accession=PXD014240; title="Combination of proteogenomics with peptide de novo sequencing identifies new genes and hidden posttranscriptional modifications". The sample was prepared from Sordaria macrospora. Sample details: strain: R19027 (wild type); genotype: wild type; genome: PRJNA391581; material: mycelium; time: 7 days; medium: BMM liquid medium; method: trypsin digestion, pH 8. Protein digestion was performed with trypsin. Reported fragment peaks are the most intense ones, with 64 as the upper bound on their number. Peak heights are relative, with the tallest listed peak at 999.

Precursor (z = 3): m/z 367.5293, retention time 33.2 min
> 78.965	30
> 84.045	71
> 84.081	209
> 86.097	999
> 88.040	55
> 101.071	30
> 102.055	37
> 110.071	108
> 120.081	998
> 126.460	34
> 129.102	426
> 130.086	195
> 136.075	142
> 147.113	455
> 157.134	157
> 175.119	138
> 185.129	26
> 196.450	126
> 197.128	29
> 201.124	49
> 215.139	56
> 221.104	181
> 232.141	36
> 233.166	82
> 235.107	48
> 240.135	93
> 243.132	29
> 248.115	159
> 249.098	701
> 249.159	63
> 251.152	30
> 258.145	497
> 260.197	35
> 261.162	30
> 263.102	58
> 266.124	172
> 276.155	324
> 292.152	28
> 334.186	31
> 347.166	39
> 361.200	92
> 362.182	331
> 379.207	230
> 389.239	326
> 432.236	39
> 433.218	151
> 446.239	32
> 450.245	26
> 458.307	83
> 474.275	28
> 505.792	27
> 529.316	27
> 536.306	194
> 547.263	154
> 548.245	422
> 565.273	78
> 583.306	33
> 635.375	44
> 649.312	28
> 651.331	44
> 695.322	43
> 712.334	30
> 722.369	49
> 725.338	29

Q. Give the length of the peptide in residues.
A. 9 residues long.

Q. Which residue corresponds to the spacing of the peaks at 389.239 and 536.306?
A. The observed gap, 147.067, agrees with the residue mass of phenylalanine (F), 147.068.

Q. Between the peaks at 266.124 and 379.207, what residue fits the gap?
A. The distance between the peaks is 113.083, which fits the residue mass of leucine or isoleucine (L/I), 113.084.

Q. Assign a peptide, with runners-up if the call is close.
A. QHIADFLEK
Confidence: almost certain, 99%

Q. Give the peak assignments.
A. y1 +K (147.113), y2 +E (276.155), y3 +L (389.239), y4 +F (536.306), y5 +D (651.331), y6 +A (722.369), b2 +QH (266.124), b3 +I (379.207), b4 +A (450.245), b5 +D (565.273), b6 +F (712.334), y1-18 (129.102), y1-17 (130.086), y2-18 (258.145), b2-18 (248.115), b2-17 (249.098), b3-18 (361.200), b3-17 (362.182), b4-18 (432.236), b4-17 (433.218), b5-18 (547.263), b5-17 (548.245), b6-17 (695.322), a1 (101.071), int(IA-28) (157.134), int(IA) (185.129), int(LE-28) (215.139), int(DF-28) (235.107), int(LE) (243.132), int(HI) (251.152), int(DF) (263.102), imm. E-18 (84.045), imm. K-17 (84.081), imm. L/I (86.097), imm. D (88.040), imm. E (102.055), imm. H (110.071), imm. F (120.081)

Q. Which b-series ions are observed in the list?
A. b2, b3, b4, b5 and b6.

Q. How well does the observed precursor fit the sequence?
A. From the calculated m/z, 367.5293, an error of -0.1 ppm follows.